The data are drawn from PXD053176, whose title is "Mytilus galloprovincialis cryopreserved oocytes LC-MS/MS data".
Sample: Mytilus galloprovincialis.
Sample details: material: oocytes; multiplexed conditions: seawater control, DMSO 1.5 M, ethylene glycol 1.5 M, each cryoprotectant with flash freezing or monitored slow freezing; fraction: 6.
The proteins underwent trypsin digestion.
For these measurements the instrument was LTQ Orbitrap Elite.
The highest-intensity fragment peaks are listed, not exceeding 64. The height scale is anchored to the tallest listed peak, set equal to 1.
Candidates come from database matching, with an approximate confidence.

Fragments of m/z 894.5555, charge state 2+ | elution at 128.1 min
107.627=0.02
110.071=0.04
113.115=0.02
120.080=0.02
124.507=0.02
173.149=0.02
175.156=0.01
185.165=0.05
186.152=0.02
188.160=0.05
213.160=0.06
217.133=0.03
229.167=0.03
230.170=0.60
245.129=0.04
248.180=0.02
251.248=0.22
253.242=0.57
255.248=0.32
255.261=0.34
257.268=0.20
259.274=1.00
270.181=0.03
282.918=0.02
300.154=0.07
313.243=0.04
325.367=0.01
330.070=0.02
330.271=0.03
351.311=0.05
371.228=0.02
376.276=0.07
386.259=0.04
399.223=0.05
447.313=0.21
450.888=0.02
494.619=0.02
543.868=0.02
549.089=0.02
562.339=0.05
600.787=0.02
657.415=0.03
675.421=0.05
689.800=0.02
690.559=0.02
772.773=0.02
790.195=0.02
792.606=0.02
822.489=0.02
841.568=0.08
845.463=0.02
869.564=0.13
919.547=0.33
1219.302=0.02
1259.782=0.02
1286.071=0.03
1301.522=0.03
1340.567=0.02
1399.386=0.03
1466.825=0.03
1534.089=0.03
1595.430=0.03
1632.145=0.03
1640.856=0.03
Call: VLGELK[+229.1629]PFLDAK[+229.1629] 0.99
Formula: C79[13C]8H144N16[15N]2O21 | Intensity explained: 34% | Bonds covered: 9 of 11 | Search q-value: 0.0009 | Protein match: Uncharacterized protein (MGAL_10B055462, A0A8B6GZE3) | Residues: 501-512 | Taxon: Mytilus galloprovincialis | Observed mass: 1787.096 Da
Matched peaks: 120.08 (imm(F)); 185.17 (a2); 213.16 (b2); 230.17 (intact tag); 270.18 (b3); 300.15 (int(LGE)); 371.23 (a4); 376.28 (y1); 399.22 (b4); 447.31 (y2); 562.34 (y3); 657.42 (y4-H2O); 675.42 (y4); 822.49 (y5); 841.57 (a6); 869.56 (b6); 919.55 (y6); 1259.78 (y7-NH3)